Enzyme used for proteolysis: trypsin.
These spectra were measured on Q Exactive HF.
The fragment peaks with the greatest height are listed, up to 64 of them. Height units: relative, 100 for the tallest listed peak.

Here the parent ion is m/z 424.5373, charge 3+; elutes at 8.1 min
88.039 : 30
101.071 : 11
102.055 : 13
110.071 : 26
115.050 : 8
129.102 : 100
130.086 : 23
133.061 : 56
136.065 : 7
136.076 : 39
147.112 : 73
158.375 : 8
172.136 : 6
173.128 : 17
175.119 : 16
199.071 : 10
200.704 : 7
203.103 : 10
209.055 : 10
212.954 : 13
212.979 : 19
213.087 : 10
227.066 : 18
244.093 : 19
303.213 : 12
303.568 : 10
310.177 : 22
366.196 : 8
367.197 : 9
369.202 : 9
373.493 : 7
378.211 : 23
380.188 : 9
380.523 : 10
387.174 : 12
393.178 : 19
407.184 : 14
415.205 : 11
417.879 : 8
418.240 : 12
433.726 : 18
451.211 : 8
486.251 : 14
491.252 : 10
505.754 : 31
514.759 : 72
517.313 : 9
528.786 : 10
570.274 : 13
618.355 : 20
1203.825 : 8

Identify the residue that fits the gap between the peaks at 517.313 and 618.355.
The match is threonine (T): gap 101.042, residue mass 101.048.

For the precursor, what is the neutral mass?
1270.590 Da, obtained as 3 × (m/z − 1.00728).

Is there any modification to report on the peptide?
No, nothing to report.

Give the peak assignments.
m/z 88.04: a(1)+
m/z 101.07: Imm-Q
m/z 102.06: Imm-E
m/z 110.07: Imm-H
m/z 129.10: y(1)-H2O+
m/z 130.09: y(1)-NH3+
m/z 147.11: y(1)+
m/z 227.07: b(2)-NH3+
m/z 244.09: b(2)+
m/z 303.21: y(2)+
m/z 369.20: y(6)-H2O++
m/z 378.21: y(6)++
m/z 418.24: y(3)+
m/z 433.73: y(7)-H2O++
m/z 486.25: y(8)++
m/z 505.75: y(9)-H2O++
m/z 514.76: y(9)++
m/z 517.31: y(4)+
m/z 570.27: y(10)-NH3++
m/z 618.36: y(5)+

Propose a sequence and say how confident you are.
DQGSEHTVDRK, confident

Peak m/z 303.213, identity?
The annotation at m/z 303.213 is y(2)+, which stands for the last 2 residues (RK), charge 1+.

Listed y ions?
y1, y2, y3, y4, y5, y6, y8 and y9.